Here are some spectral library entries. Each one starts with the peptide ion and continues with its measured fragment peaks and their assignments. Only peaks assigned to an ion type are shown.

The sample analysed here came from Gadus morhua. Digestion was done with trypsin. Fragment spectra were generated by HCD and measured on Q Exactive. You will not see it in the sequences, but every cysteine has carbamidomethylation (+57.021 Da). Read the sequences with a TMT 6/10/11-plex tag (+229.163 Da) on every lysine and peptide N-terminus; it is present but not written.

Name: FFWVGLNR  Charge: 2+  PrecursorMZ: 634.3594
112.087 53 imm R-NH3
120.081 338 imm F
158.092 85 y_1-NH3
159.092 117 imm W
175.119 343 y_1
230.170 999 tag ion
272.135 133 y_2-NH3
349.243 136 a_1
377.238 237 b_1
442.240 51 y_4-NH3
459.267 91 y_4
496.312 63 a_2
524.307 260 b_2
558.336 68 y_5
682.391 97 a_3
710.387 259 b_3
744.415 104 y_6
809.456 102 b_4
866.477 257 b_5
891.484 164 y_7
979.560 43 b_6
Probability correct: 0.99

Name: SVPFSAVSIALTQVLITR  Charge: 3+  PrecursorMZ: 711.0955
120.081 222 imm F
173.128 139 SI-CO internal
175.119 306 y_1
185.128 111 IA internal
201.123 119 SI internal
230.114 142 TQ internal
230.170 392 tag ion
259.139 85 y_2-NH3
276.167 282 y_2
317.202 141 b_1
329.182 116 TQV internal
388.275 106 a_2
389.250 366 y_3
416.270 836 b_2
502.335 263 y_4
601.403 259 y_5
660.392 428 b_4
729.413 602 b_5-H2O
729.461 329 y_6
747.424 710 b_5
790.466 295 a_6
800.452 143 b_6-H2O
818.461 999 b_6
830.510 780 y_7
917.530 228 b_7
943.594 639 y_8
986.551 748 b_8-H2O
1004.562 247 b_8
1014.630 827 y_9
1127.715 193 y_10
1214.746 392 y_11
Probability correct: 0.99

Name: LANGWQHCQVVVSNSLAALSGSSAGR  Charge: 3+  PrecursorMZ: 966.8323
110.072 486 imm H
159.092 85 imm W
230.170 212 tag ion
289.096 130 CQ internal
298.097 106 HC internal
343.254 132 b_1
388.164 138 CQV internal
414.291 98 b_2
426.154 124 QHC internal
518.779 281 b_7²⁺
534.262 98 y_6
585.355 232 b_4
598.795 537 b_8²⁺
621.294 251 y_7
654.311 87 b_9-NH3²⁺
662.824 999 b_9²⁺
703.847 102 b_10-NH3²⁺
712.358 859 b_10²⁺
734.378 221 y_8
743.440 181 a_5
761.892 418 b_11²⁺
771.435 416 b_5
805.416 290 y_9
811.427 109 b_12²⁺
811.927 150 b_12²⁺ iso1
871.497 145 a_6
876.452 343 y_10
899.493 840 b_6
946.473 95 b_15-H2O²⁺
989.537 187 y_11
1036.550 180 b_7
1076.567 205 y_12
1190.611 260 y_13
1277.642 643 y_14
1376.709 638 y_15
1475.779 462 y_16
1574.847 172 y_17
1702.907 91 y_18
Probability correct: 0.99

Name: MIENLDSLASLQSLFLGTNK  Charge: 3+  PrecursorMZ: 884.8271
120.081 131 imm F
173.128 95 SL-CO internal
198.087 114 QS-H2O internal
201.123 117 SL internal
216.098 66 QS internal
230.170 422 tag ion
242.150 71 LQ internal
311.171 125 SLQ-H2O internal
329.182 80 SLQ internal
361.210 79 b_1
376.275 301 y_1
474.295 133 b_2
490.319 253 y_2
591.366 242 y_3
603.338 143 b_3
630.377 120 y_4-H2O
631.361 37 y_4-NH3
648.388 999 y_4
717.380 355 b_4
743.463 49 y_5-H2O
761.471 387 y_5
830.464 161 b_5
890.530 57 y_6-H2O
908.540 354 y_6
945.491 364 b_6
1014.512 410 b_7-H2O
1021.625 71 y_7
1032.523 539 b_7
1108.656 125 y_8
1117.611 52 a_8
1127.596 95 b_8-H2O
1145.605 222 b_8
1216.643 265 b_9
1236.714 55 y_9
1285.665 240 b_10-H2O
1303.675 149 b_10
1398.750 79 b_11-H2O
Probability correct: 0.99

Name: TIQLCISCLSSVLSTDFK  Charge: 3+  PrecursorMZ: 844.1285
120.081 140 imm F
133.043 326 imm C(cam)
201.123 97 IS internal
230.170 405 tag ion
246.127 125 LC-CO internal
248.070 141 SC internal
274.122 97 LC internal
331.218 77 b_1
343.143 175 CIS-H2O internal
361.154 147 CIS internal
376.275 547 y_1
444.302 157 b_2
523.344 999 y_2
572.360 493 b_3
638.371 342 y_3
685.445 641 b_4
739.419 402 y_4
808.440 70 y_5-H2O
826.451 781 y_5
921.524 56 y_6-H2O
930.566 50 a_6
939.535 633 y_6
958.559 433 b_6
1027.580 171 b_7-H2O
1038.603 96 y_7
1045.592 316 b_7
1125.635 84 y_8
1177.626 65 a_8
1187.612 67 b_8-H2O
1205.622 172 b_8
1212.669 101 y_9
1474.758 74 b_11-H2O
1475.760 87 b_11-H2O iso1
Probability correct: 0.99